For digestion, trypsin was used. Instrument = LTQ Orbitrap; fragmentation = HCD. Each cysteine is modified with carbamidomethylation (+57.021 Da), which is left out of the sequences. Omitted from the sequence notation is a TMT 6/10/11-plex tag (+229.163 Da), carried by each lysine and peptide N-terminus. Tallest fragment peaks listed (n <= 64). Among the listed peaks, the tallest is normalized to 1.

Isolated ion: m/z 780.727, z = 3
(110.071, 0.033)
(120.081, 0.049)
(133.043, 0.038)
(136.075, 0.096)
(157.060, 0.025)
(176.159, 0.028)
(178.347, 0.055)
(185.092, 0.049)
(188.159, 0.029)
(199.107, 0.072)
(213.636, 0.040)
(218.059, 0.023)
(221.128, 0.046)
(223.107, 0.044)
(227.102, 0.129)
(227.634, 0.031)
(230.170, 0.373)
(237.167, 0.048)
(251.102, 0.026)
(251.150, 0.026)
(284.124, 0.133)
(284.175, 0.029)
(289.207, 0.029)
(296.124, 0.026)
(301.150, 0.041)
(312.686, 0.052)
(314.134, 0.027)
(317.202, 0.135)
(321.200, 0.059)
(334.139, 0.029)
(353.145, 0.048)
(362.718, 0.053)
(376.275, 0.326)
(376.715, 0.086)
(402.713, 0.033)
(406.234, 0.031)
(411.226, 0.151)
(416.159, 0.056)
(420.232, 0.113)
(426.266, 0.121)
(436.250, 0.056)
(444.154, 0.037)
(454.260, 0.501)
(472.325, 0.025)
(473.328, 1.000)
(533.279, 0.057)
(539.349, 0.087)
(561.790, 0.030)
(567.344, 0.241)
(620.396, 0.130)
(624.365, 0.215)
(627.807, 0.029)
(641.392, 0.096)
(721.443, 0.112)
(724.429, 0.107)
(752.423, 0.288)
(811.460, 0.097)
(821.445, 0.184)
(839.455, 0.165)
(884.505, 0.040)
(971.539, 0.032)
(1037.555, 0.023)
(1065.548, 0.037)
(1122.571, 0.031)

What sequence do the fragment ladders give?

Precursor m/z = 780.727, charge = 3+, neutral mass = 2339.159 Da.

The y series is read from the C-terminus and starts from water plus a proton (19.018):
y1 376.275: +357.257 = K(+229.16)
y2 473.328: +97.053 = P
y3 620.396: +147.068 = F
y4 721.443: +101.047 = T
y5 884.505: +163.062 = Y
y6 971.539: +87.034 = S
Whole peptide (MH+) minus the last y ion: 1368.63 = a stretch of undetermined residues

b series, N-terminal residue first, counted from a proton (1.007):
b1 317.202: +316.195 = S with the terminal +229.16
b2 454.260: +137.058 = H
b3 567.344: +113.084 = L/I
b4 624.365: +57.021 = G
b5 752.423: +128.058 = Q
b6 839.455: +87.032 = S
b8 1065.548: +226.093 = possibly E + P (order not shown)
b9 1122.571: +57.023 = G

From b 1122.571, y 971.539 and the neutral mass: 247.06 = possibly C(+57.02) + S (order not shown)

Partial sequence: SHLGQS<226.093>G<247.06>SYTFPK. L = Leu or Ile.

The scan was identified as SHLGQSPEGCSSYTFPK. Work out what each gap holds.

PE accounts for the 226.093 gap (calc. 226.095).
C(+57.02)S accounts for the 247.06 gap (calc. 247.063).
The whole peptide comes to 2339.162 Da, against 2339.159 measured.

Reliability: high
Annotated peaks: 110.071 imm H | 120.081 imm F | 133.043 imm C(cam) | 136.075 imm Y | 185.092 int. SP | 199.107 int. PE-CO | 218.059 int. GC | 223.107 int. SY-CO | 227.102 int. PE | 227.634 b2^2 | 230.170 cleaved tag | 237.167 y2^2 | 251.102 int. SY | 251.150 int. HL | 284.124 int. PEG | 284.175 b3^2 | 289.207 a1 | 296.124 int. SPE-H2O | 312.686 b4^2 | 314.134 int. SPE | 317.202 b1 | 376.275 y1 | 376.715 b5^2 | 411.226 b6-H2O^2 | 420.232 b6^2 | 426.266 a2 | 436.250 b2-H2O | 444.154 int. PEGC | 454.260 b2 | 473.328 y2 | 533.279 b8^2 | 539.349 a3 | 561.790 b9^2 | 567.344 b3 | 620.396 y3 | 624.365 b4 | 721.443 y4 | 724.429 a5 | 752.423 b5 | 811.460 a6 | 821.445 b6-H2O | 839.455 b6 | 884.505 y5 | 971.539 y6 | 1037.555 a8 | 1065.548 b8 | 1122.571 b9